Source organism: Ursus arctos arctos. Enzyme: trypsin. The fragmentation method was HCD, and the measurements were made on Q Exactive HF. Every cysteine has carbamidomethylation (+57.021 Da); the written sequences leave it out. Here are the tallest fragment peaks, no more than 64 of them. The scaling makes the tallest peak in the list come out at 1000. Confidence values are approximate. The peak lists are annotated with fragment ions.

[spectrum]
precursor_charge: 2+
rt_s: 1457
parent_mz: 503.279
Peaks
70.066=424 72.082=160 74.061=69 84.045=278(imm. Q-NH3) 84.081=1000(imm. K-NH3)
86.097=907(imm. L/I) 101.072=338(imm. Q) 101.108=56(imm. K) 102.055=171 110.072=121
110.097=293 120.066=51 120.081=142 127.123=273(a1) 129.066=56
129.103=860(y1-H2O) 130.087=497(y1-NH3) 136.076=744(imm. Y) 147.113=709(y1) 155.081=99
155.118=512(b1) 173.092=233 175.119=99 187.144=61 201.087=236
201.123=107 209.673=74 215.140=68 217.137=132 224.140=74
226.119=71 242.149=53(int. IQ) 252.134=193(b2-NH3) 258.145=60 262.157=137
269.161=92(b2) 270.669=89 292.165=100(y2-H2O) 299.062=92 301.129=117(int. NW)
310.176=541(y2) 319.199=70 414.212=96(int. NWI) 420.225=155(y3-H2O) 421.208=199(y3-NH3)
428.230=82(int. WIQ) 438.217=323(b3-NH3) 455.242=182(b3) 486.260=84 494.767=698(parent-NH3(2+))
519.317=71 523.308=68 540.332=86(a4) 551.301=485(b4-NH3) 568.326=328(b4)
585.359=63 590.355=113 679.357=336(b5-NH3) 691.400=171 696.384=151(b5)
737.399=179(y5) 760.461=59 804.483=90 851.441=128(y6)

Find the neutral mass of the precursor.
1004.543 Da, where the mass equals 2 times (m/z − 1.00728).

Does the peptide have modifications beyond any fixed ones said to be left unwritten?
The answer is yes: an acetaldehyde adduct on the N-terminus.

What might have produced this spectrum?
(+26)-KNWIQYK, 90%

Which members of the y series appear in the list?
y1, y2, y5 and y6.

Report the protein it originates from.
Fibrinogen gamma chain (FGG, A0A452RFM3, Ursus americanus), residues 232 to 238 (shared; other genes: 1).

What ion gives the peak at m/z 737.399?
For m/z 737.399, the assignment is y5: the last 5 residues (WIQYK), charge 1+.